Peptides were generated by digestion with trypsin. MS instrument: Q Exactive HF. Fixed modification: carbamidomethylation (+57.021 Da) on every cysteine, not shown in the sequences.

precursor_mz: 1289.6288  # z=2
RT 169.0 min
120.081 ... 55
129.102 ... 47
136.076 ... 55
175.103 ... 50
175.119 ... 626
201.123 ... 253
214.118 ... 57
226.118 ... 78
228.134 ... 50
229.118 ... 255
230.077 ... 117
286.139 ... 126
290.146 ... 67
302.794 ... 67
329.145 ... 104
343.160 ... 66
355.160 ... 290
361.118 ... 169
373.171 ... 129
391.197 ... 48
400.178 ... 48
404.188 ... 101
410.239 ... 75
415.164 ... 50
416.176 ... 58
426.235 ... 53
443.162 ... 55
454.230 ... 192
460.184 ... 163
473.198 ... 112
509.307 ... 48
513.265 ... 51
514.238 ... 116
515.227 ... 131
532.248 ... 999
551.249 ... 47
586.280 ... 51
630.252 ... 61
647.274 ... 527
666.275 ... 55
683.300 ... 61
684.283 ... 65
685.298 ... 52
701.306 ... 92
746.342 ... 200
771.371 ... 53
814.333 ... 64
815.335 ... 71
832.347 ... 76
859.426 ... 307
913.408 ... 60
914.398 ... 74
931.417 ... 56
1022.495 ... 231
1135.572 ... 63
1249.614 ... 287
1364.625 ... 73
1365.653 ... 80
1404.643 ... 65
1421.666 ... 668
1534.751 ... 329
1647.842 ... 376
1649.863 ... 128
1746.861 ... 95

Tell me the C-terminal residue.
Arginine [R].

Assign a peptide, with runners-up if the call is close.
DLGSVNDMVLLGDNLYLVDQNDR
Assignment confidence: 99%

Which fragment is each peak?
y4 532.25; y12 1421.67; y1 175.12; y5 647.27; y14 1647.84; y13 1534.75; y7 859.43; b4-H2O 355.16; y10 1249.61; b2 229.12; a2 201.12; y8 1022.50; y6 746.34; b5-H2O 454.23; internal NDM 361.12; internal VNDM 460.18; y4-NH3 515.23; b4 373.17; b3 286.14; internal ND 230.08; y4-H2O 514.24; internal VND 329.15; y3 404.19; b7 701.31; b8 832.35; b9-NH3 914.40; y2 290.15; internal DNL 343.16; y12-NH3 1404.64; b7-NH3 684.28; b8-H2O 814.33; y9 1135.57; b7-H2O 683.30; y5-NH3 630.25; b9-H2O 913.41; internal SVND 416.18; internal VN 214.12; b9 931.42; Y immonium 136.08; b6 586.28; internal NL 228.13; internal NLY 391.20